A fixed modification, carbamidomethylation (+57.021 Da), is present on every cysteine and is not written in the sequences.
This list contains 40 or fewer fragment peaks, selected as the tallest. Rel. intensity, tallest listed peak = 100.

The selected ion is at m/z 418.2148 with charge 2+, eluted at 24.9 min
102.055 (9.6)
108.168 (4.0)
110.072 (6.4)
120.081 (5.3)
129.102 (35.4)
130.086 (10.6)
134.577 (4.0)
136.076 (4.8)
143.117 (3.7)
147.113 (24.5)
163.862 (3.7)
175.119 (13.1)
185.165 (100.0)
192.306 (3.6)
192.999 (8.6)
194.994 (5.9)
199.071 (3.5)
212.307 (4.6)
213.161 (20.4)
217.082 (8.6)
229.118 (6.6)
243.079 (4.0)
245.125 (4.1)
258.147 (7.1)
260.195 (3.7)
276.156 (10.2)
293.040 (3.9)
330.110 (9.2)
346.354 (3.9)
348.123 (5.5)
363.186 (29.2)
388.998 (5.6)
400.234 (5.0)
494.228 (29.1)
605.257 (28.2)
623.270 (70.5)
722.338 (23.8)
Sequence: LVEMSEK
Probability: 99%
Theoretical neutral mass: 834.4157 Da; Error: -0.8 ppm; Bonds covered: 6 of 6; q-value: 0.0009
Peak identities:
- 147.113: y(1)
- 276.156: y(2)
- 363.186: y(3)
- 494.228: y(4)
- 623.270: y(5)
- 722.338: y(6)
- 213.161: b(2)
- 129.102: y(1)-H2O
- 130.086: y(1)-NH3
- 258.147: y(2)-H2O
- 605.257: y(5)-H2O
- 185.165: a(2)
- 199.071: internal SE-H2O
- 217.082: internal SE
- 229.118: internal VE
- 330.110: internal EMS-H2O
- 348.123: internal EMS
- 102.055: E immonium

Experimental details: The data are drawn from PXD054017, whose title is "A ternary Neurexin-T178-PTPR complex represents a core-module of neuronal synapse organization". The study's record names Mus musculus and Rattus norvegicus. Experimental condition: genotype: T178B knockdown (shRNA); treatment: affinity purification with anti-PTPRS; method: Q Exactive HF-X, HCD top25. The proteins were cleaved with trypsin.